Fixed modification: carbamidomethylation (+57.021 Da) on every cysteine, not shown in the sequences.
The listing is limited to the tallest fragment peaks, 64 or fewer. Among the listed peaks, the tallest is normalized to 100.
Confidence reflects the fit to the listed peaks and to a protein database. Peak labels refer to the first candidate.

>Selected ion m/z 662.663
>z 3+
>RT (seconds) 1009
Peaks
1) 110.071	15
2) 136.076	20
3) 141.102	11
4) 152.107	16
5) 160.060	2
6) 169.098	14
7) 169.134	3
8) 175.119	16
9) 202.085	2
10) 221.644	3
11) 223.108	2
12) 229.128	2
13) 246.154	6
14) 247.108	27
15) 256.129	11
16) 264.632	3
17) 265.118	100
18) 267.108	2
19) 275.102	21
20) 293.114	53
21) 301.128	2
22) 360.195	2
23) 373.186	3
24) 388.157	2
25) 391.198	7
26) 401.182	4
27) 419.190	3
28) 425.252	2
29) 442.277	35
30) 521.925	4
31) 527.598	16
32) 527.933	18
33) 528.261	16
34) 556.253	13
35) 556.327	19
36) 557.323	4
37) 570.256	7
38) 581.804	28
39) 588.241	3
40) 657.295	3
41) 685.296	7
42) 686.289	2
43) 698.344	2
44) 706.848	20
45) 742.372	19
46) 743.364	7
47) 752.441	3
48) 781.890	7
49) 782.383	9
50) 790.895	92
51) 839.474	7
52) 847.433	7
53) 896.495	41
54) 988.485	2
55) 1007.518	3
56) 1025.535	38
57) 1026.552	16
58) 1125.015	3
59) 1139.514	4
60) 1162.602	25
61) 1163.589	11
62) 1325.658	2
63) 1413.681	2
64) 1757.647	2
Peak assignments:
imm. H	110.071
imm. Y	136.076
int PA-CO	141.102
int PA	169.098
y1+	175.119
y4++	221.644
y2-NH3+	229.128
y2+	246.154
int PAS	256.129
a2+	265.118
int HE	267.108
b2-H2O+	275.102
b2+	293.114
int YH	301.128
int PASY	419.190
y4-NH3+	425.252
y4+	442.277
y14+++	527.598
y14+++ M+1	527.933
int PASYH	556.253
y5+	556.327
y10++	581.804
int PASYHE	685.296
y12-NH3++	698.344
y12++	706.848
y13++	742.372
y6+	752.441
y14-H2O++	781.890
y14-NH3++	782.383
y14++	790.895
y7+	839.474
y15++	847.433
y8+	896.495
y9-H2O+	1007.518
y9+	1025.535
y10+	1162.602
y11+	1325.658
Peptide: EYLPASYHEGSK[+68.0262]NPVAR
Match confidence: 0.99
PTMs: crotonylation on K12
Elemental formula: C89H132N24O28
Monoisotopic mass: 1984.9643 Da
Bonds covered: 14 of 16
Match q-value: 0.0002
Organism: Escherichia coli
Order not fixed by the main ion series: E1-Y2, P14-V15

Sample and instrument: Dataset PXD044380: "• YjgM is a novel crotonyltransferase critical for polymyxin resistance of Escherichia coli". Sample: Escherichia coli. Experimental condition: material: whole-cell protein; genotype: wild type; extract: crotonyl-lysine peptide enrichment. The protein sample was treated with trypsin for digestion. Spectra were acquired by HCD fragmentation; the instrument was Q Exactive.